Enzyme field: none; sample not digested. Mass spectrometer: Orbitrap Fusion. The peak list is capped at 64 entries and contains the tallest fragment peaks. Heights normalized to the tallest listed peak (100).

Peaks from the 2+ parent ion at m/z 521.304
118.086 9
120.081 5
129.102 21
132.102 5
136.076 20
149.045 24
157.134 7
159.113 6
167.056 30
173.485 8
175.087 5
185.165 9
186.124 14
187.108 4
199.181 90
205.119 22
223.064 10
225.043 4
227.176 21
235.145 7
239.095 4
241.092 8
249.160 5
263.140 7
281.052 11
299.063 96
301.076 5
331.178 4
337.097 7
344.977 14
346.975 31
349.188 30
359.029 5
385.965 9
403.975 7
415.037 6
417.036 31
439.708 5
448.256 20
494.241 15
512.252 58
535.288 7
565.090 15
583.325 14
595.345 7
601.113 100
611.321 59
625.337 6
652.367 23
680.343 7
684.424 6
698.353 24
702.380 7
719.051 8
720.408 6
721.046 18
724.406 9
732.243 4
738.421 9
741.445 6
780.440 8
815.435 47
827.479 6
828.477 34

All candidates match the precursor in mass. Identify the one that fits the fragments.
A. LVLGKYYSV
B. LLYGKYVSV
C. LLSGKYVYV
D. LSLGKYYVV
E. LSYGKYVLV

(B)

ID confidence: 99%
Labelled peaks:
y1: 118.09
y2: 205.12
y5: 595.35
y6: 652.37
y7: 815.44
b2: 227.18
b6: 738.42
y2-H2O: 187.11
b6-H2O: 720.41
a2: 199.18
int YGK: 349.19
int GKYV: 448.26
int YGKY: 512.25
Y immonium: 136.08